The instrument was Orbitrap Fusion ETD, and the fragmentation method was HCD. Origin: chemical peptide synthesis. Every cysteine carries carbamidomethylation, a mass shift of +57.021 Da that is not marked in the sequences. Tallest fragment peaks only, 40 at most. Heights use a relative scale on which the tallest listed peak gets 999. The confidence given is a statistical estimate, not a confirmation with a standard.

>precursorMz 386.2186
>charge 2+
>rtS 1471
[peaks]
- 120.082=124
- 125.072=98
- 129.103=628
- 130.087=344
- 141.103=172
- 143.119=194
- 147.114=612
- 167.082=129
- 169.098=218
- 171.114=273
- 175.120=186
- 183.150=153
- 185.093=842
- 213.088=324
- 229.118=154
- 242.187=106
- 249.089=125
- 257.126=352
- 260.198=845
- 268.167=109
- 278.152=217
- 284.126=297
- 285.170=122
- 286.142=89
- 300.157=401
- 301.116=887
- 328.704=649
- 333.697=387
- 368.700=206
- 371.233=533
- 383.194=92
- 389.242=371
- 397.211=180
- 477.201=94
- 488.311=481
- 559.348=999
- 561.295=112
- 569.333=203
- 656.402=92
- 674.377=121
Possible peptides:
- DPAVELK [confident]
Elemental formula: C34H58N8O12
Intensity explained: 71%
Bonds covered: 6 of 6
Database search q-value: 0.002
Observed mass: 770.423 Da
Order not shown by the fragments: none
Matched peaks:
y1	147.114
y2	260.198
y3	389.242
y4	488.311
y5	559.348
y6	656.402
y6^2+	328.704
b2	213.088
b3	284.126
b4	383.194
y1-18	129.103
y1-17	130.087
y2-18	242.187
y3-18	371.233
a2	185.093
int(PA-28)	141.103
int(AV-28)	143.119
int(PA)	169.098
int(AV)	171.114
int(VE)	229.118
int(PAV)	268.167
int(AVE)	300.157
int(PAVE)	397.211